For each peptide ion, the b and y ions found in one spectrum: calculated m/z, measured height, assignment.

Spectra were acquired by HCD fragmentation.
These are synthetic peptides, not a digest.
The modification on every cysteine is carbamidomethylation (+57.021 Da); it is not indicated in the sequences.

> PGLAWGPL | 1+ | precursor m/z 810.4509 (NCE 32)
155.0815,34.0 [b2]
229.1547,90.0 [y2]
268.1656,62.0 [b3]
286.1761,39.0 [y3]
339.2027,100.0 [b4]
472.2554,28.0 [y4]
525.2820,55.0 [b5]
543.2925,6.0 [y5]
582.3035,61.0 [b6]
679.3562,9.0 [b7]

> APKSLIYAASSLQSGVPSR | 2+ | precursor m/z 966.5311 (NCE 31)
169.0972,32.4 [b2]
175.1190,16.2 [y1]
297.1921,37.8 [b3]
359.2037,64.8 [y3]
384.2242,32.4 [b4]
497.3082,45.9 [b5]
515.2936,10.8 [y5]
602.3256,18.9 [y6]
610.3923,62.2 [b6]
730.3842,18.9 [y7]
773.4556,27.0 [b7]
843.4683,10.8 [y8]
844.4927,24.3 [b8]
915.5298,8.1 [b9]
930.5003,21.6 [y9]
1017.5323,40.6 [y10]
1088.5695,56.7 [y11]
1159.6066,67.6 [y12]
1322.6699,100.0 [y13]
1435.7540,40.6 [y14]
1548.8380,10.8 [y15]
1635.8701,16.2 [y16]

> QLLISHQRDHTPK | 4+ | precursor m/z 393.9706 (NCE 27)
147.1128,10.2 [y1]
242.1499,2.0 [b2]
244.1656,39.8 [y2]
340.1774,15.3 [y8 3+]
345.2133,6.1 [y3]
369.1881,37.7 [y9 3+]
377.2037,1.0 [y6 2+]
406.8828,45.9 [y10 3+]
441.2330,18.4 [y7 2+]
444.5775,29.6 [y11 3+]
476.2565,5.1 [b12 3+]
482.2722,12.2 [y4]
509.7625,23.5 [y8 2+]
553.2785,100.0 [y9 2+]
609.8206,36.7 [y10 2+]
666.3625,7.1 [y11 2+]

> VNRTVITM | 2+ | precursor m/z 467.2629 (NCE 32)
150.0583,98.0 [y1]
214.1186,1.0 [b2]
236.1373,2.0 [b4 2+]
251.1060,79.0 [y2]
370.2197,10.0 [b3]
392.7374,5.0 [b7 2+]
471.2674,19.0 [b4]
570.3358,84.0 [b5]
683.4199,100.0 [b6]
720.4073,4.0 [y6]
784.4676,23.0 [b7]
834.4502,9.0 [y7]